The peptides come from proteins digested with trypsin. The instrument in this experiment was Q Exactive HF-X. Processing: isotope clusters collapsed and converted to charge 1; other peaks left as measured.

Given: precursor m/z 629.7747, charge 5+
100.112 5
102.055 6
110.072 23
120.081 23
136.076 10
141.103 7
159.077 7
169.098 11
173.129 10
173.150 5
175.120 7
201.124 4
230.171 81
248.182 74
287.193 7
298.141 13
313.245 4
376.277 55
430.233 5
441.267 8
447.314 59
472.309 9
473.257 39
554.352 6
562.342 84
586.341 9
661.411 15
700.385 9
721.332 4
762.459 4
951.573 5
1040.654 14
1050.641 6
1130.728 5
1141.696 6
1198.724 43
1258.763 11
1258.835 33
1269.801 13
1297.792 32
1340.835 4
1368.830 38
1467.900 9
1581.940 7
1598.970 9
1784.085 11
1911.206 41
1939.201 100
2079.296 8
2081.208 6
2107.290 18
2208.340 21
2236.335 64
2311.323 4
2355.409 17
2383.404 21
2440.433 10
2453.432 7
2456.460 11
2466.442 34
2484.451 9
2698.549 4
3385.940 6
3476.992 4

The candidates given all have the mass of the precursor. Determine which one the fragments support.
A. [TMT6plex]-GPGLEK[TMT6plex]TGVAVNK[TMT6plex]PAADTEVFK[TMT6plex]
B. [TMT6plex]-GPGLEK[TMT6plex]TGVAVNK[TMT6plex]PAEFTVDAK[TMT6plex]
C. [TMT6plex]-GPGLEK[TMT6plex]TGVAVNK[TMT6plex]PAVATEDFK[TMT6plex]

Option B.

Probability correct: 0.99
Peaks accounted for: 102.055 = Imm-E, 120.081 = Imm-F, 141.103 = internal PA-CO, 159.077 = internal TG, 169.098 = internal PA, 173.129 = internal TV-CO, 201.124 = internal TV, 230.171 = cleaved tag, 287.193 = b1+, 298.141 = internal PAE, 376.277 = y1+, 441.267 = b3+, 447.314 = y2+, 472.309 = internal NK[TMT6plex], 554.352 = b4+, 562.342 = y3+, 661.411 = y4+, 762.459 = y5+, 1040.654 = b6+, 1141.696 = b7+, 1198.724 = b8+, 1269.801 = a9+, 1297.792 = b9+, 1340.835 = a10+, 1368.830 = b10+, 1467.900 = b11+, 1581.940 = b12+, 1911.206 = a13+, 1939.201 = b13+, 2079.296 = a15+, 2107.290 = b15+, 2208.340 = a16+, 2236.335 = b16+, 2355.409 = a17+, 2383.404 = b17+, 2456.460 = a18+, 2466.442 = b18-H2O+, 2484.451 = b18+, 2698.549 = b20+